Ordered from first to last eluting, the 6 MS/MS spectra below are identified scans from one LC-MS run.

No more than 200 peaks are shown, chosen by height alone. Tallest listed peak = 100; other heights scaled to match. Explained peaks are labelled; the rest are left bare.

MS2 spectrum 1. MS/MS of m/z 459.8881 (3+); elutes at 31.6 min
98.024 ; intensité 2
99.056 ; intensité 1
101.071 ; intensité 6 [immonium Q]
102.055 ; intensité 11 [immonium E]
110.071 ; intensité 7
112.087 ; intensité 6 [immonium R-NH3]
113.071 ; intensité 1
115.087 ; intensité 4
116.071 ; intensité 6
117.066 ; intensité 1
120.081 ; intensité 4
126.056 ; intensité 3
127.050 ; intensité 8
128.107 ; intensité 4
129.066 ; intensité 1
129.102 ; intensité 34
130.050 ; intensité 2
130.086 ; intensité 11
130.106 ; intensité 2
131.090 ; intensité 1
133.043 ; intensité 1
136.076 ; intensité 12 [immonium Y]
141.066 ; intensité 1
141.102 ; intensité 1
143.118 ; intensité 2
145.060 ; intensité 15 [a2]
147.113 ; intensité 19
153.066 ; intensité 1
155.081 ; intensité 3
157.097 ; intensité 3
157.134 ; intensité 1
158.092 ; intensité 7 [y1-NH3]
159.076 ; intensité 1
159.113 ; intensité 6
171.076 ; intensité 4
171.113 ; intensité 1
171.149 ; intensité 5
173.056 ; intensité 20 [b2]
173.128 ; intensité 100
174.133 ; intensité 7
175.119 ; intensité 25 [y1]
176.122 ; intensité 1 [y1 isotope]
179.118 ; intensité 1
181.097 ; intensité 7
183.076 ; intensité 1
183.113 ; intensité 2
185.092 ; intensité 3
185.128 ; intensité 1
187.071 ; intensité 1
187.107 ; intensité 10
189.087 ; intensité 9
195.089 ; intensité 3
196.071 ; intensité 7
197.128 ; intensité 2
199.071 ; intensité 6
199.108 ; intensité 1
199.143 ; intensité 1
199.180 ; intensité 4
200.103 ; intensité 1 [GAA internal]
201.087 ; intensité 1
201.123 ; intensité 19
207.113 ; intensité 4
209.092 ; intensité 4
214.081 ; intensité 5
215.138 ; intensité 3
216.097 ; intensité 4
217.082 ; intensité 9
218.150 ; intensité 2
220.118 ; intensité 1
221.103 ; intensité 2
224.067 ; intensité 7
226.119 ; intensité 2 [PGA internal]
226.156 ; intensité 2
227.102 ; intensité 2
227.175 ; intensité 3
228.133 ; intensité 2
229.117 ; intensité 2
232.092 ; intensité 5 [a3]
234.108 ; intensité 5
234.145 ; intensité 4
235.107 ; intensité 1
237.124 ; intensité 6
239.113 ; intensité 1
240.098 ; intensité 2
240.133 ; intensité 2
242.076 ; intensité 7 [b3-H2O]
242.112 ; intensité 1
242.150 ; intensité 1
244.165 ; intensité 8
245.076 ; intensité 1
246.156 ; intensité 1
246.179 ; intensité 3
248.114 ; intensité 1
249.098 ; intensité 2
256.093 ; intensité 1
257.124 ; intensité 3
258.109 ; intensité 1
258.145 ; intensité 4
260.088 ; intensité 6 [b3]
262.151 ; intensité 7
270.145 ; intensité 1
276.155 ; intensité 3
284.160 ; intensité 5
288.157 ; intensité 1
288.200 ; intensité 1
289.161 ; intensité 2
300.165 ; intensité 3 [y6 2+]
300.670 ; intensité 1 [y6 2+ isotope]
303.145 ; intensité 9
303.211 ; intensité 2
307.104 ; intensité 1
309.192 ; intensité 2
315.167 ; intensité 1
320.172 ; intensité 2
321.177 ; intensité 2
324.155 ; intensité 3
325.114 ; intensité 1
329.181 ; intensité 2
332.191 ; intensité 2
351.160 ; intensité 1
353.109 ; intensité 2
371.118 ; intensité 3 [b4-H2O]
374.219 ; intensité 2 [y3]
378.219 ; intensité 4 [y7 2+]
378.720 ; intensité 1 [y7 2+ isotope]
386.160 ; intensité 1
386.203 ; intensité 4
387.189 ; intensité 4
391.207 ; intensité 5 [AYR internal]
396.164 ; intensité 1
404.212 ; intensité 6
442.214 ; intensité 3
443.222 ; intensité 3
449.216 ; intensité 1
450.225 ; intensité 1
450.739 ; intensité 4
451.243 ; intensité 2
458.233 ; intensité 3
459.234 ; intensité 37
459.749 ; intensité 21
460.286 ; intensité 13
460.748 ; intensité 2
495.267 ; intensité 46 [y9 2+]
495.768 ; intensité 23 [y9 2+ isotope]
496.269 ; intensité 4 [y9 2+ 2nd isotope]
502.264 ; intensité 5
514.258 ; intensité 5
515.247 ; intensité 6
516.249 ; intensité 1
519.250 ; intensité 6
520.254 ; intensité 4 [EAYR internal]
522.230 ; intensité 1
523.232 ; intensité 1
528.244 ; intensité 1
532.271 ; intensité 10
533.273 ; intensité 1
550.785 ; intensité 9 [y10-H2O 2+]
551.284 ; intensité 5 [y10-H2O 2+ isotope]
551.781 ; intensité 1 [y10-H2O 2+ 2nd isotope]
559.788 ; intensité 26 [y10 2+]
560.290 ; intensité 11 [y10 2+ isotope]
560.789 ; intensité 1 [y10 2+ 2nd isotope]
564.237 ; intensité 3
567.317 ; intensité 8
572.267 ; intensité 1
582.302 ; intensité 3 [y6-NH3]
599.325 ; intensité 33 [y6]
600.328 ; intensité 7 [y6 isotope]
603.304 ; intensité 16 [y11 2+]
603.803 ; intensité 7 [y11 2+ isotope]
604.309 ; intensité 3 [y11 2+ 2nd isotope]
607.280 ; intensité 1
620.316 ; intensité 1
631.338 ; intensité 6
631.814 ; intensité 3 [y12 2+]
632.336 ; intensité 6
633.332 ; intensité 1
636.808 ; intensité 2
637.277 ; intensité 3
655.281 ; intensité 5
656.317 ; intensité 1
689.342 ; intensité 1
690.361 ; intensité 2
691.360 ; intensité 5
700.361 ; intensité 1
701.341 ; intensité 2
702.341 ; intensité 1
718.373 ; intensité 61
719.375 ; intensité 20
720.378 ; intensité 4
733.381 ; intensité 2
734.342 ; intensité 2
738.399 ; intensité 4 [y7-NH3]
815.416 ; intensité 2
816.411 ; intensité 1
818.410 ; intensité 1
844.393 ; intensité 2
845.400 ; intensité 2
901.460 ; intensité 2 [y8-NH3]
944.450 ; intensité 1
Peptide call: DGSEAYRPGAAQR
Certainty: secure, 99%
Alternative assignments: none in contention
Monoisotopic mass: 1376.6433 Da | Error: -0.6 ppm | Backbone bonds with an ion: 8 of 12 | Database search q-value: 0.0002

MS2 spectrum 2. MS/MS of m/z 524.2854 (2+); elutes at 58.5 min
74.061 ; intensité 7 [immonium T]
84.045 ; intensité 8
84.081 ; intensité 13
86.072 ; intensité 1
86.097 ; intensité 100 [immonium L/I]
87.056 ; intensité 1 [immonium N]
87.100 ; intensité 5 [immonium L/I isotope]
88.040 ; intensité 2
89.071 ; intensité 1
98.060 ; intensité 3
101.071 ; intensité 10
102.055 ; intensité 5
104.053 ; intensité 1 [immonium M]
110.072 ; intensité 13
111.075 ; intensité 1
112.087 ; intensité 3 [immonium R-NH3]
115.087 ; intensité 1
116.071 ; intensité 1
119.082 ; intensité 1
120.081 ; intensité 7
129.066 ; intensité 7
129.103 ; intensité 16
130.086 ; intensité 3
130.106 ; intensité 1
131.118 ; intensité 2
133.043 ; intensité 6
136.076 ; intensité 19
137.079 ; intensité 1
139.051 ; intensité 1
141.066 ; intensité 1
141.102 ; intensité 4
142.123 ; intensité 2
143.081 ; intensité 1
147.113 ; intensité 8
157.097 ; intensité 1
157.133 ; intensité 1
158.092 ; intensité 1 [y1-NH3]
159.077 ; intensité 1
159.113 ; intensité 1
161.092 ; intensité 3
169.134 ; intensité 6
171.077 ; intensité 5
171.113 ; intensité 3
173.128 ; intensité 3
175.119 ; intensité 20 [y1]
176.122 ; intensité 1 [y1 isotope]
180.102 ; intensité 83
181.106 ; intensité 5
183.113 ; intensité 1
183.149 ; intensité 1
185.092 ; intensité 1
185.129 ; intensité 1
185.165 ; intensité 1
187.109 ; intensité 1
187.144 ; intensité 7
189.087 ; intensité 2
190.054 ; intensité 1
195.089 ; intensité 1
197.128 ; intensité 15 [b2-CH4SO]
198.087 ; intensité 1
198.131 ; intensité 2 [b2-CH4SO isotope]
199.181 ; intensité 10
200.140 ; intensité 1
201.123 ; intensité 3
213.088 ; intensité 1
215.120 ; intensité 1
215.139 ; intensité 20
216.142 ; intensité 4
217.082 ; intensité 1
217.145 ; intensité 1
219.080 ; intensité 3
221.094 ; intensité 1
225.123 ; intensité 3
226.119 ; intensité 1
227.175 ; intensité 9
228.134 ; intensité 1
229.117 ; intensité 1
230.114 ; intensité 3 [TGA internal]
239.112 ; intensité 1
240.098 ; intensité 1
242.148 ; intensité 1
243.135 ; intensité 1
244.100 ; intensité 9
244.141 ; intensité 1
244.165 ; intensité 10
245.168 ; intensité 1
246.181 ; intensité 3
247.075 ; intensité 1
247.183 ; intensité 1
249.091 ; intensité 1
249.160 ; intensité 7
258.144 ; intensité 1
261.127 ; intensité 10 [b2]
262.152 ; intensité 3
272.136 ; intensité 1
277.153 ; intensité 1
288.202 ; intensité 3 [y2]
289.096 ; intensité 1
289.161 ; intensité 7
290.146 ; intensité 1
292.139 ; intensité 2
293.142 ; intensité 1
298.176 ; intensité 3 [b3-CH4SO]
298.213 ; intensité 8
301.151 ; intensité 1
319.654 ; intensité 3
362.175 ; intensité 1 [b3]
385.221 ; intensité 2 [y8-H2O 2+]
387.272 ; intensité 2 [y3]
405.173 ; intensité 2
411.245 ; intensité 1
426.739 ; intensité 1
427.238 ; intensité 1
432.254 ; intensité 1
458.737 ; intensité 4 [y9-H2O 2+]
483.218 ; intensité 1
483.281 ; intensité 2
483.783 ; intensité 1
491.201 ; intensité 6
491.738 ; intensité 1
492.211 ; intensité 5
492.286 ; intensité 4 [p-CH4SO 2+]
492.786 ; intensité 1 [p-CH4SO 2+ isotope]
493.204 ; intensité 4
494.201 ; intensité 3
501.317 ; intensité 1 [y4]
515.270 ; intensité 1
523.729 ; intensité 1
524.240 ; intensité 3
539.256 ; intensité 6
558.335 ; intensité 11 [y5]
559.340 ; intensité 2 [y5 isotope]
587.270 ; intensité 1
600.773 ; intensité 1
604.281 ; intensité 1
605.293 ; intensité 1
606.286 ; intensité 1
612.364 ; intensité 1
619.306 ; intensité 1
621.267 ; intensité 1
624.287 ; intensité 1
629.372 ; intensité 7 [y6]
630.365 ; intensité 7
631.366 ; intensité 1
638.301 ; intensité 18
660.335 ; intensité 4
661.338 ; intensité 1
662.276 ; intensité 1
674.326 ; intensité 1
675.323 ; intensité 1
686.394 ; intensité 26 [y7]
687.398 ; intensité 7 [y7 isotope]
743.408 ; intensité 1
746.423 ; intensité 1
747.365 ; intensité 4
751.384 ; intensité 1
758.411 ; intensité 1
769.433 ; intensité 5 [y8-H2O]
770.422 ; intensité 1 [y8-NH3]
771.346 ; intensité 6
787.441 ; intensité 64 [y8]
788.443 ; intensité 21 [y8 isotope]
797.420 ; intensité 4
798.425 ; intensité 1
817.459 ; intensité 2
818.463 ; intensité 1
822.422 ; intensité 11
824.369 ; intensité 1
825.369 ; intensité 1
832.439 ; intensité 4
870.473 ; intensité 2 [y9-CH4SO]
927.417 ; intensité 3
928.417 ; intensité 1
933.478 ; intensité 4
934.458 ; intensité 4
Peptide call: LM(ox)TGAGNVLR
Certainty: secure, 99%
Alternative assignments: none in contention
Monoisotopic mass: 1046.5543 Da | Error: +1.9 ppm | Backbone bonds with an ion: 8 of 9 | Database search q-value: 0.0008

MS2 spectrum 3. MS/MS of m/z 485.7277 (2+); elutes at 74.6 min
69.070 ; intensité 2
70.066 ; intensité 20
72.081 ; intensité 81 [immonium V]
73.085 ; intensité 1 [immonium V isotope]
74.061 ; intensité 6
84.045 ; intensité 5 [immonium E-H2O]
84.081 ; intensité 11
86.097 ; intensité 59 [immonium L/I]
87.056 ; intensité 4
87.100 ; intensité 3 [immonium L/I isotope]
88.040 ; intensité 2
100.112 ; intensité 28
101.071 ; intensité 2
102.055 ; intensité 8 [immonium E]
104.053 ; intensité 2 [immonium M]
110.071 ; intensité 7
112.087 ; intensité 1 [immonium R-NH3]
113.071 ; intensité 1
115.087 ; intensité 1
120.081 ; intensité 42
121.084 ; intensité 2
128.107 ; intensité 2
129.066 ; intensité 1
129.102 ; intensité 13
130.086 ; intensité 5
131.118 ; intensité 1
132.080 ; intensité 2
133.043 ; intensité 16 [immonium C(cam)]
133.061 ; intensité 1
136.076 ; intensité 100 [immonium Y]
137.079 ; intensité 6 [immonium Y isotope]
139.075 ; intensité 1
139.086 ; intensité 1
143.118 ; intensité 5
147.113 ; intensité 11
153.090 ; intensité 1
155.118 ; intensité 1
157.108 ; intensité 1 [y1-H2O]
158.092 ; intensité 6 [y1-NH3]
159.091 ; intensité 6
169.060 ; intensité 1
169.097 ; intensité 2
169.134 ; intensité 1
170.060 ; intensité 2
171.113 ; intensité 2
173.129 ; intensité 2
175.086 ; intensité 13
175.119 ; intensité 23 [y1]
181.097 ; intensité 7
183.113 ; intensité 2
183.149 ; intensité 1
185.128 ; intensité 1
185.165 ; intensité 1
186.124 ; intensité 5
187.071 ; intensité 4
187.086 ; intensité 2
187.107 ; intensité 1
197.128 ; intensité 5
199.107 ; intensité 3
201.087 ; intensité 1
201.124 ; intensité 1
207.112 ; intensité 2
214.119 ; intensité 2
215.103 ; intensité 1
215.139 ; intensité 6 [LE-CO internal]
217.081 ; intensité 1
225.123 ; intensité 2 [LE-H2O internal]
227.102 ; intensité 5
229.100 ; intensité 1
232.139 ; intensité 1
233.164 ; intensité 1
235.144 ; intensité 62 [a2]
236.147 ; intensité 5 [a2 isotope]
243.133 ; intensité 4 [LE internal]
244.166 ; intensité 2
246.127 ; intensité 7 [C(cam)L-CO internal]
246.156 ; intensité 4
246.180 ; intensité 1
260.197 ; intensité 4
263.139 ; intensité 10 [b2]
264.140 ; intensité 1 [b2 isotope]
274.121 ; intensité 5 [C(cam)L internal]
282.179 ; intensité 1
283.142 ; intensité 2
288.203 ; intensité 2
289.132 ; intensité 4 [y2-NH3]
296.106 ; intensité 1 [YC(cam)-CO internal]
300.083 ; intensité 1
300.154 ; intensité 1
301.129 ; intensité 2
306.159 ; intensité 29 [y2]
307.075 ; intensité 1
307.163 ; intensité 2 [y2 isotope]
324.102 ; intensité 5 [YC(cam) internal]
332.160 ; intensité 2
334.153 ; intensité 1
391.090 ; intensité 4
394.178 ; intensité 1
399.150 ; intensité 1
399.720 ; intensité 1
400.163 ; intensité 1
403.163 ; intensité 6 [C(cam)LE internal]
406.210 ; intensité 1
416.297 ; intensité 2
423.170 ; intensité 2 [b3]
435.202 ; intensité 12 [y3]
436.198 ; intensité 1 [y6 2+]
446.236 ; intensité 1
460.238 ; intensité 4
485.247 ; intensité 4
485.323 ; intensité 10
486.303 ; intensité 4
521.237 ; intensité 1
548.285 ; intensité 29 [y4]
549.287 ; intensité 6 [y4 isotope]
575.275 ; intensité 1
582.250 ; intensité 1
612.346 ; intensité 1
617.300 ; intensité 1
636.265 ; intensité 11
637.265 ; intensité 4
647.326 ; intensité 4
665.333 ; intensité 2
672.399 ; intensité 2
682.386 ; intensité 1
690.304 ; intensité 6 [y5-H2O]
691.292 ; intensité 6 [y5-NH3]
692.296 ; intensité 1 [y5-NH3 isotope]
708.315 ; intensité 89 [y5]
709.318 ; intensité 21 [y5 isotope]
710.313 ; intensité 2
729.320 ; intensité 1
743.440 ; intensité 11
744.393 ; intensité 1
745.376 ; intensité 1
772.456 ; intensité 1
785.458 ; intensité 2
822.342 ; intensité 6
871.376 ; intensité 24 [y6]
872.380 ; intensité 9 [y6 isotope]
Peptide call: VYC(cam)LEMR
Certainty: secure, 99%
Alternative assignments: none in contention
Monoisotopic mass: 969.4412 Da | Error: -0.4 ppm | Backbone bonds with an ion: 6 of 6 | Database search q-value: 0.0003

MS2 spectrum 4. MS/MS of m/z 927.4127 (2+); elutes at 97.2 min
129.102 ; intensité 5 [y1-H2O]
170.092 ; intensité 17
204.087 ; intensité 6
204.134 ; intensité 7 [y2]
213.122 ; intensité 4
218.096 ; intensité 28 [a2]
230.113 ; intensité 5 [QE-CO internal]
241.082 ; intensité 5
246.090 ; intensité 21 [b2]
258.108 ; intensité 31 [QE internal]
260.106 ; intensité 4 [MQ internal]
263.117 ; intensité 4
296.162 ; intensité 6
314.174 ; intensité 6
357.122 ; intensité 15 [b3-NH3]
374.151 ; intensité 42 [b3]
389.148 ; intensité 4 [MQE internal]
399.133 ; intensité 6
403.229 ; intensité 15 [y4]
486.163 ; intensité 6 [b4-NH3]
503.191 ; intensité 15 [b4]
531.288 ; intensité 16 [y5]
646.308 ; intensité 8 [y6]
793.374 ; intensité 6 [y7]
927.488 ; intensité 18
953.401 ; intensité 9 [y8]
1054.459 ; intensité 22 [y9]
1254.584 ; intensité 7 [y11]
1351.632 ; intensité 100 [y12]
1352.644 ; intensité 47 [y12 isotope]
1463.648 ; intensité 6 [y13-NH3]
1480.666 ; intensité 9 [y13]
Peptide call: NMQEPSLTC(cam)FDQAQGK
Certainty: secure, 99%
Alternative assignments: none in contention
Monoisotopic mass: 1852.8084 Da | Error: +1.3 ppm | Backbone bonds with an ion: 11 of 15 | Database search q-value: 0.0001

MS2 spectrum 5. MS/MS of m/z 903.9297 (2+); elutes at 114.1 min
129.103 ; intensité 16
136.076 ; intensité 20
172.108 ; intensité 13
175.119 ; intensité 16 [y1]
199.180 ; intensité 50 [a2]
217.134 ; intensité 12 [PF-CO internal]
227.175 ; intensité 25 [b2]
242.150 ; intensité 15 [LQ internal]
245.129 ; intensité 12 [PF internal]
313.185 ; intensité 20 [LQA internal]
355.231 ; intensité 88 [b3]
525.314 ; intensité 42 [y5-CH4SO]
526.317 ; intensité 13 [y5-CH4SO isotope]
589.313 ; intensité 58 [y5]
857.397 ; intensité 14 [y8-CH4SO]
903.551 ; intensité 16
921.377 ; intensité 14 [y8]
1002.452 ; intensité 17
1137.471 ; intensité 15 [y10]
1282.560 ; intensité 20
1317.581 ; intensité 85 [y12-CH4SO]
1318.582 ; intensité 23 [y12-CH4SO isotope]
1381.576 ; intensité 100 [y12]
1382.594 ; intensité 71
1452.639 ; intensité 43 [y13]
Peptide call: LLQAPFTDC(cam)GDGPM(ox)LR
Certainty: probable, 90%
Alternative assignments: none in contention
Monoisotopic mass: 1805.8440 Da | Error: +0.4 ppm | Backbone bonds with an ion: 7 of 15 | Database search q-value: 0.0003

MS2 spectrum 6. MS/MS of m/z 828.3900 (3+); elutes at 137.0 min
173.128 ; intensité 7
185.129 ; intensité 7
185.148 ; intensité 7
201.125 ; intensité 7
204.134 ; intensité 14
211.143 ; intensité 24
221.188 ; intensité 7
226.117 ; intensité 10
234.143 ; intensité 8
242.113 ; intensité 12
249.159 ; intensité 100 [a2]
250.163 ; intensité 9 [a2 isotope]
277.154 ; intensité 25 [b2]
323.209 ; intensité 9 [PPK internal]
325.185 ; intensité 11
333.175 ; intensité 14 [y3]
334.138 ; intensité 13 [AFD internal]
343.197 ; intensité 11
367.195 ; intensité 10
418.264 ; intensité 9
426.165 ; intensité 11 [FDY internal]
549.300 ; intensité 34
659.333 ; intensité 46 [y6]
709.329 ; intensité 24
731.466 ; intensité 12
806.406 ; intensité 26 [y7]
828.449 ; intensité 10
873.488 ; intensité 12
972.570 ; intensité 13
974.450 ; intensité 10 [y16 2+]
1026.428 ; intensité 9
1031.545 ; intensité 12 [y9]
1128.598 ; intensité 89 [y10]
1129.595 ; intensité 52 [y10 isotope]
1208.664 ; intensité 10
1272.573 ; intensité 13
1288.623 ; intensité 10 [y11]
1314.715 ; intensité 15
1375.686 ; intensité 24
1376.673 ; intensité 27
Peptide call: IYSTAFDYFSC(cam)PPKFPTQGEK
Certainty: probable, 90%
Alternative assignments: none in contention
Monoisotopic mass: 2482.1515 Da | Error: -1.3 ppm | Backbone bonds with an ion: 8 of 20 | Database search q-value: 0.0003

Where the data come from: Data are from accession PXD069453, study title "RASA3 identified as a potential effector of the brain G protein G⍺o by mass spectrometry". The analysed material came from Mus musculus. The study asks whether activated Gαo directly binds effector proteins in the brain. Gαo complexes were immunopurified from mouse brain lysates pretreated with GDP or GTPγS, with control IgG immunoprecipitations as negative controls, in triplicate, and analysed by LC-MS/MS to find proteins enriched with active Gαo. Whole brain lysate pretreated with GDP or GTPγS; anti-Gαo or control IgG crosslinked-bead IP; short SDS-PAGE gel plug, in-gel trypsin digestion; nanoACQUITY UPLC C18, Q Exactive Plus DDA HCD. Recorded for this sample: material: whole brain lysate immunoprecipitate; treatment: anti-Gαo IP, GDP; dose: 100 µM nucleotide; extract: gel plug in-gel tryptic digest. Enzyme used for proteolysis: trypsin. MS/MS acquired on Q Exactive Plus.